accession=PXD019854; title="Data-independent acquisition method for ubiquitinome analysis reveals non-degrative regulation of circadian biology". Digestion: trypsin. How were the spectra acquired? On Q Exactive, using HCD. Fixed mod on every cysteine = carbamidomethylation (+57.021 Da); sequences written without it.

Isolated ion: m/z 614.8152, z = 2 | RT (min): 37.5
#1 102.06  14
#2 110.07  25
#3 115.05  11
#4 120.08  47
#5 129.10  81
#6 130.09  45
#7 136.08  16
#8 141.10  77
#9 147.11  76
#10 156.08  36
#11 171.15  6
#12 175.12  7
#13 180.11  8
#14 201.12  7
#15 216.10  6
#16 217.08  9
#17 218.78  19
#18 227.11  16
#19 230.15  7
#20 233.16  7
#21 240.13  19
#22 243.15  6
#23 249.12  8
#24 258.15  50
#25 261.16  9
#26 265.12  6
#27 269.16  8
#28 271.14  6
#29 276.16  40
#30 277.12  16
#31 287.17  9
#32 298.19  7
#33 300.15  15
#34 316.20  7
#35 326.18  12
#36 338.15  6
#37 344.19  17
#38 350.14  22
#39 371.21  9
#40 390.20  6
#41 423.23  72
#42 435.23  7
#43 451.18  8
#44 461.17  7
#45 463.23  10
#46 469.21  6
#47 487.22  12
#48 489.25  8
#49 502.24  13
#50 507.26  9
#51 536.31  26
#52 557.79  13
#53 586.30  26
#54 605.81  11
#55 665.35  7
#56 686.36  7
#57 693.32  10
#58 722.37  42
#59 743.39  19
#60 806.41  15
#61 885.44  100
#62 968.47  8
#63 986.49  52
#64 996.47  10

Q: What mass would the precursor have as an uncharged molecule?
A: 1227.616 Da. Working: subtract the proton mass 1.00728 from the m/z, then multiply by 2.

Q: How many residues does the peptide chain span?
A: Residues: 9.

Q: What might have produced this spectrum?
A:
- K(+114.04)TYGEIFEK 99%

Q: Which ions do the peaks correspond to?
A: y1 +K (147.11); y2 +E (276.16); y3 +F (423.23); y4 +I (536.31); y5 +E (665.35); y6 +G (722.37); y7 +Y (885.44); y8 +T (986.49); b2 +K(+114.04)T (344.19); b3 +Y (507.26); b5 +GE (693.32); b6 +I (806.41); y1-H2O (129.10); y1-NH3 (130.09); y2-H2O (258.15); y8-H2O (968.47); b2-H2O (326.18); b3-H2O (489.25); a2 (316.20); precursor-H2O++ (605.81); internal IF-CO (233.16); internal FE-CO (249.12); internal IF (261.16); internal TY (265.12); internal FE (277.12); internal GEI (300.15); internal YGE (350.14); internal EIF (390.20); internal TYGE (451.18); immonium E (102.06); immonium F (120.08); immonium Y (136.08)

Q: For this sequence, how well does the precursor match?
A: Error +1.9 ppm vs. calculated m/z 614.8141.

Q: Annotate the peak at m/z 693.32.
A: m/z 693.32 = b5; the first 5 residues (KTYGE), charge 1+.